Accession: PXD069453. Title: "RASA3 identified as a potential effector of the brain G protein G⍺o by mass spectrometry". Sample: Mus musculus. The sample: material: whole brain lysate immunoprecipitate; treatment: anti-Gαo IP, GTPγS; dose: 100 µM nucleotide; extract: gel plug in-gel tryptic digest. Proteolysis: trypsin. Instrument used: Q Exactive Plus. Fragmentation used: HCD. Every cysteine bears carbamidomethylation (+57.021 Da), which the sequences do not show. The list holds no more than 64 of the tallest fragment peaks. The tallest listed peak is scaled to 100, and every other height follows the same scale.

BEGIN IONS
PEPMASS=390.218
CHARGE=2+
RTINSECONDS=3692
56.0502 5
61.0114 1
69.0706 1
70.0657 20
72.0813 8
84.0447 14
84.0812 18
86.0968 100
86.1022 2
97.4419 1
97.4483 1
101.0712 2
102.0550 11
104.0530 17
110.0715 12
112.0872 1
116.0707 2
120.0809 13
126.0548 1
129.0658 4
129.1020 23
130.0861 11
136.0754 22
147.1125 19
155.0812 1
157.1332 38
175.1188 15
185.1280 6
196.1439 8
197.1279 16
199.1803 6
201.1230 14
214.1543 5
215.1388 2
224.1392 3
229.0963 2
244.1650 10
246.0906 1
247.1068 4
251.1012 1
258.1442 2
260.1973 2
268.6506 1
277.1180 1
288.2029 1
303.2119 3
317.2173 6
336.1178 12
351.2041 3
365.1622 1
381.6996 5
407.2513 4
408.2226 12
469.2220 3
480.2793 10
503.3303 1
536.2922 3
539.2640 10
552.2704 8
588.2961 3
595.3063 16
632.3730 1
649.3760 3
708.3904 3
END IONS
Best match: ALDYGLK (confidence 0.65) or ALDYGIK (confidence 0.25) or AIDYGIK (confidence 0.10)
Ions assigned (first sequence): 147.11 = y(1), 260.20 = y(2), 317.22 = y(3), 480.28 = y(4), 595.31 = y(5), 708.39 = y(6), 185.13 = b(2), 129.10 = y(1)-18, 130.09 = y(1)-17, 157.13 = a(2), 381.70 = precursor-17^2, 336.12 = int DYG, 84.08 = immonium K-17, 86.10 = immonium L/I, 136.08 = immonium Y